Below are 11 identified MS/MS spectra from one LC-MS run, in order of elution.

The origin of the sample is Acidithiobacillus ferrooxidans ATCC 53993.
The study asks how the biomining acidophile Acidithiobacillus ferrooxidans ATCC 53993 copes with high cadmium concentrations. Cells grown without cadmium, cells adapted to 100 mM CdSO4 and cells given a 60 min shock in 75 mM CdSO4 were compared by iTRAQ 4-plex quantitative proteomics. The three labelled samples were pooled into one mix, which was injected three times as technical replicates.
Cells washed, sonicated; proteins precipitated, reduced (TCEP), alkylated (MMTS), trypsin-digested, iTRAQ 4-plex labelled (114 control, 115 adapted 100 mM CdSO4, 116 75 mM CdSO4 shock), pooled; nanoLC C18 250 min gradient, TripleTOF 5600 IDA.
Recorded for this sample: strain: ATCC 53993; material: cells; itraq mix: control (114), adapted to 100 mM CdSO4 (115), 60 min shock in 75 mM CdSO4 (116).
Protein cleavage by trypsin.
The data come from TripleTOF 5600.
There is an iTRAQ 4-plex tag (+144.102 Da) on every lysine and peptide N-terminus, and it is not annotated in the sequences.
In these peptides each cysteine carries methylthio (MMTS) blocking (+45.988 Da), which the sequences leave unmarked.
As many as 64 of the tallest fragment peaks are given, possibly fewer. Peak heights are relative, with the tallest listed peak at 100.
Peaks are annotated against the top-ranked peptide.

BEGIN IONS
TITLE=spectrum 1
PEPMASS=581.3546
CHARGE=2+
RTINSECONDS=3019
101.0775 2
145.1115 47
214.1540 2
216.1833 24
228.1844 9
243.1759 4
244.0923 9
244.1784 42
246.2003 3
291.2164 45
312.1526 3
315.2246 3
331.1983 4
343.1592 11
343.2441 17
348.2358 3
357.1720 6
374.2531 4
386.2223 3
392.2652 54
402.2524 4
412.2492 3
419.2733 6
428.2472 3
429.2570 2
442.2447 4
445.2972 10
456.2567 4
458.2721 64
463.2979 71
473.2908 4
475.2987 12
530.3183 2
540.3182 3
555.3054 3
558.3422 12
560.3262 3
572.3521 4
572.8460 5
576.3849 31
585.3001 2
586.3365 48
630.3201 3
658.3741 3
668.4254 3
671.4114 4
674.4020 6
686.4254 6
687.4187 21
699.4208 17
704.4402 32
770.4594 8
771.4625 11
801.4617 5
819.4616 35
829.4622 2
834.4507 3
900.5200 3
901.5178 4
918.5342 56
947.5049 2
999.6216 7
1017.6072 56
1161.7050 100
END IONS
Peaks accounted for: 291.2164 = y1; 392.2652 = y2; 463.2979 = y3; 576.3849 = y4; 704.4402 = y5; 819.4616 = y6; 918.5342 = y7; 244.1784 = b1; 343.2441 = b2; 458.2721 = b3; 586.3365 = b4; 699.4208 = b5; 770.4594 = b6; 374.2531 = y2-H2O; 445.2972 = y3-H2O; 686.4254 = y5-H2O; 687.4187 = y5-NH3; 801.4617 = y6-H2O; 900.5200 = y7-H2O; 901.5178 = y7-NH3; 216.1833 = a1; 558.3422 = a4; 572.3521 = precursor-H2O++; 572.8460 = precursor-NH3++; 1161.7050 = precursor; 244.0923 = DQ internal; 343.1592 = VDQ internal; 145.1115 = tag ion
Best candidate: VVDQIATK
Confidence: confident, 99%
Not ruled out: nothing close
Calculated monoisotopic mass: 1160.7009 Da
Bond coverage: 7 of 7
Neutral mass: 1160.695 Da

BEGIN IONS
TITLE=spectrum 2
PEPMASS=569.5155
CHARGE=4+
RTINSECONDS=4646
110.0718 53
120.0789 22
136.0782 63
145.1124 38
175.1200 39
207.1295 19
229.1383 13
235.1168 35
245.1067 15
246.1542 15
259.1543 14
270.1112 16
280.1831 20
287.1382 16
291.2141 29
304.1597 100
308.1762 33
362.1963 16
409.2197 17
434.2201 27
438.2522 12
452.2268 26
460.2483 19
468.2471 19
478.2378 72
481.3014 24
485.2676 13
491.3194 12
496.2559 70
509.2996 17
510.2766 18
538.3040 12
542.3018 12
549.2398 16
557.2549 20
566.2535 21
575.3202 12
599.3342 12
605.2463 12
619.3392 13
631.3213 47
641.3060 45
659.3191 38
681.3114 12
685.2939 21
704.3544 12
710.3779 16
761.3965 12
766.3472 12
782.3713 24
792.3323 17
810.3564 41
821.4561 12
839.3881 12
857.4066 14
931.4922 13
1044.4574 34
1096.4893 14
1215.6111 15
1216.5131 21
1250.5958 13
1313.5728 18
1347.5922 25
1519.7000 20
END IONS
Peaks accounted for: 175.1200 = y1; 304.1597 = y2; 566.2535 = y4; 557.2549 = y8++; 1347.5922 = y10; 1519.7000 = y12; 308.1762 = b1; 409.2197 = b2; 496.2559 = b3; 659.3191 = b4; 857.4066 = b6; 287.1382 = y2-NH3; 549.2398 = y4-NH3; 1096.4893 = y8-NH3; 478.2378 = b3-H2O; 641.3060 = b4-H2O; 280.1831 = a1; 631.3213 = a4; 110.0718 = imm. H; 120.0789 = imm. F; 136.0782 = imm. Y
Best candidate: YTSYPTAPHFREDFDER
Confidence: confident, 99%
Not ruled out: nothing close
Calculated monoisotopic mass: 2274.0463 Da
Bond coverage: 11 of 16
Neutral mass: 2274.033 Da

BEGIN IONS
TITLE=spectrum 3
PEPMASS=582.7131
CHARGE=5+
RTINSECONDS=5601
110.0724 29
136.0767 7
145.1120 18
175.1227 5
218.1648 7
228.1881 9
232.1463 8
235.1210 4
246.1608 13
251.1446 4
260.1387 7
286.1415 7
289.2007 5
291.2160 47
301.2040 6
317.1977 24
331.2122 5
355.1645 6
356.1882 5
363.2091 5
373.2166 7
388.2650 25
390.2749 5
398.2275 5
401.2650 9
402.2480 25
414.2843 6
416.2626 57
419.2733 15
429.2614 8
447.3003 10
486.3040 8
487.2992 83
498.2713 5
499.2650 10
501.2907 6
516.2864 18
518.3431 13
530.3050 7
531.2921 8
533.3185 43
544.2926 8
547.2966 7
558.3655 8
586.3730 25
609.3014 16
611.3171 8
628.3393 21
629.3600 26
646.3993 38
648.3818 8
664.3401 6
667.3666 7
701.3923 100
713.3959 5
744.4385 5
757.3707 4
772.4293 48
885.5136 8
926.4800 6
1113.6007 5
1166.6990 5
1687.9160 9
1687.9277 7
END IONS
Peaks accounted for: 402.2480 = y3; 531.2921 = y4; 628.3393 = y5; 260.1387 = b1; 373.2166 = b2; 486.3040 = b3; 1687.9277 = b12; 611.3171 = y5-NH3; 110.0724 = imm. H
Best candidate: DLLLGREPKDFDVATDAHPEQVR
Confidence: probable, 90%
Not ruled out: nothing close
Calculated monoisotopic mass: 2908.5287 Da
Bond coverage: 7 of 22
Neutral mass: 2908.529 Da

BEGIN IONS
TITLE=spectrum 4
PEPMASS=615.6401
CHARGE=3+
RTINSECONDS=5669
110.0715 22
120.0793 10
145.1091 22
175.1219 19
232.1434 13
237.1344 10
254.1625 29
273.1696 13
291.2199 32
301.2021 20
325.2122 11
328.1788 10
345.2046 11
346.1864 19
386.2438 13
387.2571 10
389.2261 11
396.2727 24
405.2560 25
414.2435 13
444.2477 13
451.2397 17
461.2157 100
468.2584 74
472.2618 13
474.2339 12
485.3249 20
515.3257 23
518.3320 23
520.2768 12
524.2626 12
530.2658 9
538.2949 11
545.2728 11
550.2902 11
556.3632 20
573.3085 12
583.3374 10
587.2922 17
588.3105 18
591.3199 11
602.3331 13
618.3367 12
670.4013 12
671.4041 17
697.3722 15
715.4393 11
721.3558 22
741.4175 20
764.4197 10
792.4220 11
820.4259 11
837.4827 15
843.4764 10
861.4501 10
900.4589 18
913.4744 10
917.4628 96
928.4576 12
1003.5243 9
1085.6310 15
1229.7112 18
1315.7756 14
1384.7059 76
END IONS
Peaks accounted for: 175.1219 = y1; 721.3558 = y7; 820.4259 = y8; 917.4628 = y9; 232.1434 = b1; 346.1864 = b2; 461.2157 = b3; 928.4576 = b7; 591.3199 = b10++; 900.4589 = y9-NH3; 328.1788 = b2-H2O; 468.2584 = DPRV internal; 145.1091 = tag ion
Best candidate: SNDPRVDPVGACVGLR
Confidence: probable, 90%
Not ruled out: nothing close
Calculated monoisotopic mass: 1843.9155 Da
Bond coverage: 8 of 15
Neutral mass: 1843.898 Da

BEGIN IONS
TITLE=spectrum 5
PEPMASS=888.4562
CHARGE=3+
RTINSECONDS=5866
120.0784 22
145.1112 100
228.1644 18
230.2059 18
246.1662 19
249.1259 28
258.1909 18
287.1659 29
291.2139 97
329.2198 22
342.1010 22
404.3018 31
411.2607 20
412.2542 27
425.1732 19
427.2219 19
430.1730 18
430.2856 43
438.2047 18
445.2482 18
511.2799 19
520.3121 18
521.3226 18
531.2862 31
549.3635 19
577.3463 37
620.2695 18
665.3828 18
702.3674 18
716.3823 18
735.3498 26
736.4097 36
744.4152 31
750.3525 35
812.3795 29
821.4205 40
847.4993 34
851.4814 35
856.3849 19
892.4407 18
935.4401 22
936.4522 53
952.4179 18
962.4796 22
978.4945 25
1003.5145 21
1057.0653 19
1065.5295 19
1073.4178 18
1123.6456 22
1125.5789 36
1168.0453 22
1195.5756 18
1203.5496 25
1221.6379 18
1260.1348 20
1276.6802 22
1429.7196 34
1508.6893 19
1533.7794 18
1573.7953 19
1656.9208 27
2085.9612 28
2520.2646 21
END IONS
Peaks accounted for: 291.2139 = y1; 404.3018 = y2; 851.4814 = y7; 1656.9208 = y13; 258.1909 = b1; 430.2856 = b3; 577.3463 = b4; 821.4205 = b6; 936.4522 = b7; 120.0784 = imm. F; 145.1112 = tag ion
Best candidate: IATFEDDAGAYNQKDAGGFIK
Confidence: probable, 90%
Not ruled out: nothing close
Calculated monoisotopic mass: 2662.3604 Da
Bond coverage: 9 of 20
Neutral mass: 2662.347 Da

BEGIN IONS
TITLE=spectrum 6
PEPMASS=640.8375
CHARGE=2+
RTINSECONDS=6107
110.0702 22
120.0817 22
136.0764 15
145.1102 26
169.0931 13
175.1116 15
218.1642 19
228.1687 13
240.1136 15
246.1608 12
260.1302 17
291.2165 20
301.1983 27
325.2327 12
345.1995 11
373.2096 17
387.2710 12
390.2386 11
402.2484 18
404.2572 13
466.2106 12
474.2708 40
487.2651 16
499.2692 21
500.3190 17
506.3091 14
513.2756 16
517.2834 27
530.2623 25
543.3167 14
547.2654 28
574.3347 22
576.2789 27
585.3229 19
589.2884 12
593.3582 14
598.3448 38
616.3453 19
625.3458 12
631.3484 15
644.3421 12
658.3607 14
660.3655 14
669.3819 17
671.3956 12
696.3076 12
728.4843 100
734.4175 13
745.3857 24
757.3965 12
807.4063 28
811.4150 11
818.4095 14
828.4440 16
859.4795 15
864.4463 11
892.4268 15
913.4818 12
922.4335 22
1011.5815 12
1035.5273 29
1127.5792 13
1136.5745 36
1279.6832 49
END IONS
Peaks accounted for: 547.2654 = y5; 807.4063 = y7; 922.4335 = y8; 1035.5273 = y9; 246.1608 = b1; 474.2708 = b3; 734.4175 = b5; 218.1642 = a1; 120.0817 = imm. F; 145.1102 = tag ion
Best candidate: TIDFLPMSGR
Confidence: probable, 90%
Not ruled out: nothing close
Calculated monoisotopic mass: 1279.6716 Da
Bond coverage: 4 of 9
Neutral mass: 1279.660 Da

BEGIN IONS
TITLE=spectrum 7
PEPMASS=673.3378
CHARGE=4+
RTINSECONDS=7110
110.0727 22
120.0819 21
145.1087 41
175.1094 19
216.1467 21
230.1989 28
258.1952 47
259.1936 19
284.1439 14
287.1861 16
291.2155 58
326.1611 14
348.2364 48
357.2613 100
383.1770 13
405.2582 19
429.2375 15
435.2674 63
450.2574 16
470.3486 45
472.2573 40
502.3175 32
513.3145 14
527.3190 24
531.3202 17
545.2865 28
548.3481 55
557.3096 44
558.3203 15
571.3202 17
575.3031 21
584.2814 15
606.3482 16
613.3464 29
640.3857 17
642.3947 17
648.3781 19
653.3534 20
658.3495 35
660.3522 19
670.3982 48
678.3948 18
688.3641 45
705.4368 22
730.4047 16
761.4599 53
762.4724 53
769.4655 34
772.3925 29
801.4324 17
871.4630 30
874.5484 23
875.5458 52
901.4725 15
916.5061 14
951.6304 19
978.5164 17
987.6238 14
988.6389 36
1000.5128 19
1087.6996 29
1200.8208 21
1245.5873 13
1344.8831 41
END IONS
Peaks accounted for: 472.2573 = y4; 571.3202 = y5; 658.3495 = y6; 772.3925 = y7; 1245.5873 = y11; 584.2814 = y22++++; 357.2613 = b2; 531.3202 = b4; 678.3948 = b5; 978.5164 = b8; 513.3145 = b4-H2O; 120.0819 = imm. F; 145.1087 = tag ion
Best candidate: VLSSFQDGPGTLVTNEENSVEAPR
Confidence: probable, 90%
Not ruled out: nothing close
Calculated monoisotopic mass: 2689.3317 Da
Bond coverage: 9 of 23
Neutral mass: 2689.322 Da

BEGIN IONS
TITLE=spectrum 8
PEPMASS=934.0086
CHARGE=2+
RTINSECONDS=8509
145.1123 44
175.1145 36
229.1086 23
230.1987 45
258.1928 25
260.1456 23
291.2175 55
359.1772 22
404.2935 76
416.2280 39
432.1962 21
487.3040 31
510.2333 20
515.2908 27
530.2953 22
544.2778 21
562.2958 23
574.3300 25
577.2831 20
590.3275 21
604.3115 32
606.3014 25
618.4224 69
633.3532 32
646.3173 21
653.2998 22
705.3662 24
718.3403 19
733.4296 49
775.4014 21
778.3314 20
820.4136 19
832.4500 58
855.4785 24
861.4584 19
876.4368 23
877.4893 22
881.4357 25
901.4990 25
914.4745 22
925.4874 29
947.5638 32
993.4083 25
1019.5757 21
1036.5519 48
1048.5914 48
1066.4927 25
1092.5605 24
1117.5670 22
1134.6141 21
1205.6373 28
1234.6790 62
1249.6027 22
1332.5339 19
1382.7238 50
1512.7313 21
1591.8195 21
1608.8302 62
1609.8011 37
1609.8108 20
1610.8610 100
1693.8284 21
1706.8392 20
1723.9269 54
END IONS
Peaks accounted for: 291.2175 = y1; 404.2935 = y2; 618.4224 = y4; 947.5638 = y7; 1048.5914 = y8; 1234.6790 = y10; 1609.8108 = y13; 258.1928 = b1; 633.3532 = b4; 1249.6027 = b10; 1591.8195 = y13-H2O; 230.1987 = a1; 925.4874 = precursor-NH3++
Best candidate: LPMFGETDVDTILK
Confidence: confident, 99%
Not ruled out: nothing close
Calculated monoisotopic mass: 1866.0052 Da
Bond coverage: 7 of 13
Neutral mass: 1866.003 Da

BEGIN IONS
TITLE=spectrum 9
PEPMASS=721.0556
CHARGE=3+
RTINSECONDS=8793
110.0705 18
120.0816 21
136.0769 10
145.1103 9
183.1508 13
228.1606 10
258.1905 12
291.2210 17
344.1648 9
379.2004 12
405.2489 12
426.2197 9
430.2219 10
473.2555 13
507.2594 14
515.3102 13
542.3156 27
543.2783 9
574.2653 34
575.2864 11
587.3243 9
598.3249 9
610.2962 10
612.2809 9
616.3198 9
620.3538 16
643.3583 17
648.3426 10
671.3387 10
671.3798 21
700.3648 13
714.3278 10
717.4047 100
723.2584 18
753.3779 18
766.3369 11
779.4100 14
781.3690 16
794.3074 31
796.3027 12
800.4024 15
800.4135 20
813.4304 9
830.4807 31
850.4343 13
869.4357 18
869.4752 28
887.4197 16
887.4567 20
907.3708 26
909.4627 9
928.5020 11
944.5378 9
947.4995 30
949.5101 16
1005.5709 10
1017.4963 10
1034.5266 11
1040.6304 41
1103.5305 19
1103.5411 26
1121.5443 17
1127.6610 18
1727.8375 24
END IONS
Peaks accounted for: 507.2594 = y4; 620.3538 = y5; 717.4047 = y6; 830.4807 = y7; 1040.6304 = y9; 1127.6610 = y10; 258.1905 = b1; 542.3156 = b3; 800.4024 = b5; 1034.5266 = b7; 1121.5443 = b8; 700.3648 = y6-NH3; 869.4357 = b6-H2O; 1103.5305 = b8-H2O; 110.0705 = imm. H; 120.0816 = imm. F; 145.1103 = tag ion
Best candidate: IFHEESFSPLLPIQGFR
Confidence: confident, 99%
Not ruled out: nothing close
Calculated monoisotopic mass: 2160.1490 Da
Bond coverage: 9 of 16
Neutral mass: 2160.145 Da

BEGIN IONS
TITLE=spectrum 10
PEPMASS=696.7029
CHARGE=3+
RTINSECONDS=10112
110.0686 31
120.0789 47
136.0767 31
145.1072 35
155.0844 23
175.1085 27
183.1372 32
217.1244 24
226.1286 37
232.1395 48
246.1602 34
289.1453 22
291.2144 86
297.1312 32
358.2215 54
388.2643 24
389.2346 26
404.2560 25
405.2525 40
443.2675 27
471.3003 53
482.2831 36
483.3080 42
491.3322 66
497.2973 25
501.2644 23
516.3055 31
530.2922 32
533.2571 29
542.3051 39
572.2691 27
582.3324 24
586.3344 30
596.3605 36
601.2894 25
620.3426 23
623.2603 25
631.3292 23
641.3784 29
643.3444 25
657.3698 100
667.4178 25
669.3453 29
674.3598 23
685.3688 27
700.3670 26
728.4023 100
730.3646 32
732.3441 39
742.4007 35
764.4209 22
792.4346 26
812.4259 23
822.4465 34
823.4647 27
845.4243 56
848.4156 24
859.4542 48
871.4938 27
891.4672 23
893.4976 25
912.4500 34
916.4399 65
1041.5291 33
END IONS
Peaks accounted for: 232.1395 = y2; 845.4243 = y8; 916.4399 = y9; 358.2215 = b3; 471.3003 = b4; 657.3698 = b6; 728.4023 = b7; 859.4542 = b8
Best candidate: AAALADAMVTIALQAGEDGR
Confidence: probable, 90%
Not ruled out: nothing close
Calculated monoisotopic mass: 2087.0803 Da
Bond coverage: 8 of 19
Neutral mass: 2087.087 Da

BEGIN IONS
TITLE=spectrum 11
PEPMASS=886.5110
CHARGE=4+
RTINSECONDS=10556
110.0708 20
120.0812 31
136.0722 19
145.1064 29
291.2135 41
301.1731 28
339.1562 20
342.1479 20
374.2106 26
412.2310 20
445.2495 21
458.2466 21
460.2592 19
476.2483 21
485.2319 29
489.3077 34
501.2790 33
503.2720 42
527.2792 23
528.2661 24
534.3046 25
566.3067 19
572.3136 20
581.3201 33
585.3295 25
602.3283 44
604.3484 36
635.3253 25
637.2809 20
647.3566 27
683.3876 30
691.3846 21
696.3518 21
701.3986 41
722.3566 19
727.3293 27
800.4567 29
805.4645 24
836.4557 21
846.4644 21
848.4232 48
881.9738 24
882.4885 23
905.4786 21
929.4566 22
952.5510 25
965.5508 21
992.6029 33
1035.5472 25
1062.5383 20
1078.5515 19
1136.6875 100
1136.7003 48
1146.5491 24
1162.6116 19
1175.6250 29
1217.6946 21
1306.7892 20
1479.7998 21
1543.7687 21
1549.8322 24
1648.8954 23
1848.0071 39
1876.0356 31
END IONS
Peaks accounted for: 291.2135 = y1; 1136.6875 = y7; 1306.7892 = y9; 374.2106 = b3; 602.3283 = b5; 701.3986 = b6; 800.4567 = b7; 1062.5383 = b9; 1549.8322 = b13; 1648.8954 = b14; 881.9738 = b16++; 1876.0356 = b17; 683.3876 = b6-H2O; 1848.0071 = a17; 120.0812 = imm. F
Best candidate: AGTEVVVFDRYPAVGGLLTFGIPSFKLEK
Confidence: probable, 90%
Not ruled out: nothing close
Calculated monoisotopic mass: 3541.9914 Da
Bond coverage: 12 of 28
Neutral mass: 3542.015 Da